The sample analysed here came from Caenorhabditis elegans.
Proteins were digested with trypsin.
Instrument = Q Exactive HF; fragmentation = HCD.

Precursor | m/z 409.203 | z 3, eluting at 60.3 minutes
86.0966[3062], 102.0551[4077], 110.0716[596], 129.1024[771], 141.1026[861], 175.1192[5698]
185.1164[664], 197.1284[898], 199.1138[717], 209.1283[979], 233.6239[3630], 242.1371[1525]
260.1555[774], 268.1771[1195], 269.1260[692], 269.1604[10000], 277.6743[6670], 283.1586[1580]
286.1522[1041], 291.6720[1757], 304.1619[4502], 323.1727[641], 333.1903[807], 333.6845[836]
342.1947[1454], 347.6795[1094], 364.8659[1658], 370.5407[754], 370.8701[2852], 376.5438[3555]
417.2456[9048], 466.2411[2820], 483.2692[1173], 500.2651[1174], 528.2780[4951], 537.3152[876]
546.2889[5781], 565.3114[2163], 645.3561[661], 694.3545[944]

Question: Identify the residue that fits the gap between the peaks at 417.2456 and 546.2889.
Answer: Delta = 129.0433; match: glutamate (E) (residue mass 129.0426).

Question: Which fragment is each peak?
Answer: y1 175.1192; y2 304.1619; y3 417.2456; y3²⁺ 209.1283; y4 546.2889; y5 645.3561; y2-H2O 286.1522; y4-H2O 528.2780; y8-H3PO4²⁺ 500.2651; b2-NH3 268.1771; b3-NH3²⁺ 199.1138; b4-H3PO4 483.2692; b4-H3PO4²⁺ 242.1371; b5-H3PO4²⁺ 291.6720; p-H3PO4³⁺ 376.5438; L/I immonium 86.0966; E immonium 102.0551

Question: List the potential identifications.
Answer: KRES[Phospho]VELER (firm, 99%)

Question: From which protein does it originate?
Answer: RRM domain-containing protein (CELE_H05C05.1, H2L0A8), residues 554 to 562.

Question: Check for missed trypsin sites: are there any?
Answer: Yes, 2; the enzyme did not cut after K1 and R2.

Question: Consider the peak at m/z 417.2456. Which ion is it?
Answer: m/z 417.2456 = y3; the last 3 residues (LER), charge 1+.

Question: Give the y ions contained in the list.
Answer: y1, y2, y3, y4 and y5.